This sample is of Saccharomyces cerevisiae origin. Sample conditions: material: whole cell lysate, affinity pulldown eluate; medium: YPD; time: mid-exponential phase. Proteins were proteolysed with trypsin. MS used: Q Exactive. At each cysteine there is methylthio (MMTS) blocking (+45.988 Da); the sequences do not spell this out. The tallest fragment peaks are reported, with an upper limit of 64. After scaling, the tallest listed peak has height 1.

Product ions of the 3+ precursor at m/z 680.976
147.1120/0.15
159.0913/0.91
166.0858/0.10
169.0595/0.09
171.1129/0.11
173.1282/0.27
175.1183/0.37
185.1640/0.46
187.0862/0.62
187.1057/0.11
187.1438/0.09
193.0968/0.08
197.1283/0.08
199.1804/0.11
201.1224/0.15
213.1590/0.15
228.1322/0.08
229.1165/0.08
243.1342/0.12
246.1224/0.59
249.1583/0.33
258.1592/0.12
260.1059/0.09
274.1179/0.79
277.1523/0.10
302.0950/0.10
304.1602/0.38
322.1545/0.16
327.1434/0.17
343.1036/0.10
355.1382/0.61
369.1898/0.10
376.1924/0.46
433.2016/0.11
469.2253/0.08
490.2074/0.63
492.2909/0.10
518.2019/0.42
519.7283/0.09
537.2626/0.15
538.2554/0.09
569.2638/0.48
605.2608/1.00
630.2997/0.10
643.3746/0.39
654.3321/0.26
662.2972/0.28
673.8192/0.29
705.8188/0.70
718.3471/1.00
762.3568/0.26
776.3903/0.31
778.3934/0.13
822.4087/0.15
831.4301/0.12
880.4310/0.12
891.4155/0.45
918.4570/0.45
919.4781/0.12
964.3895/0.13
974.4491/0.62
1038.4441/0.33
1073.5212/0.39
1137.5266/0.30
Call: (pyro)-QGWYLSWVM(ox)DTNKEER (99%)
Calculated monoisotopic mass: 2039.9047 Da | Matched intensity: 46% | Bond coverage: 12 of 15 | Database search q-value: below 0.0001 | Species: Saccharomyces cerevisiae | Residues the ladder does not order: Q1-G2, T11-K13
Peak annotations:
147.1120/0.15 "unknown"
159.0913/0.91 "W immonium"
166.0858/0.10 "unknown"
169.0595/0.09 "b2"
171.1129/0.11 "unknown"
173.1282/0.27 "unknown"
175.1183/0.37 "y1"
185.1640/0.46 "unknown"
187.0862/0.62 "unknown"
187.1057/0.11 "unknown"
187.1438/0.09 "unknown"
193.0968/0.08 "unknown"
197.1283/0.08 "unknown"
199.1804/0.11 "unknown"
201.1224/0.15 "unknown"
213.1590/0.15 "unknown"
228.1322/0.08 "unknown"
229.1165/0.08 "unknown"
243.1342/0.12 "unknown"
246.1224/0.59 "unknown"
249.1583/0.33 "unknown"
258.1592/0.12 "unknown"
260.1059/0.09 "unknown"
274.1179/0.79 "unknown"
277.1523/0.10 "unknown"
302.0950/0.10 "unknown"
304.1602/0.38 "y2"
322.1545/0.16 "unknown"
327.1434/0.17 "a3"
343.1036/0.10 "unknown"
355.1382/0.61 "b3"
369.1898/0.10 "unknown"
376.1924/0.46 "unknown"
433.2016/0.11 "y3"
469.2253/0.08 "unknown"
490.2074/0.63 "a4"
492.2909/0.10 "unknown"
518.2019/0.42 "b4"
519.7283/0.09 "y8++"
537.2626/0.15 "y9-CH4SO++"
538.2554/0.09 "unknown"
569.2638/0.48 "y9++"
605.2608/1.00 "unknown"
630.2997/0.10 "y10-CH4SO++"
643.3746/0.39 "unknown"
654.3321/0.26 "unknown"
662.2972/0.28 "y10++"
673.8192/0.29 "y11-CH4SO++"
705.8188/0.70 "y11++"
718.3471/1.00 "unknown"
762.3568/0.26 "y12++"
776.3903/0.31 "y6"
778.3934/0.13 "unknown"
822.4087/0.15 "unknown"
831.4301/0.12 "unknown"
880.4310/0.12 "unknown"
891.4155/0.45 "y7"
918.4570/0.45 "unknown"
919.4781/0.12 "unknown"
964.3895/0.13 "unknown"
974.4491/0.62 "y8-CH4SO"
1038.4441/0.33 "y8"
1073.5212/0.39 "y9-CH4SO"
1137.5266/0.30 "y9"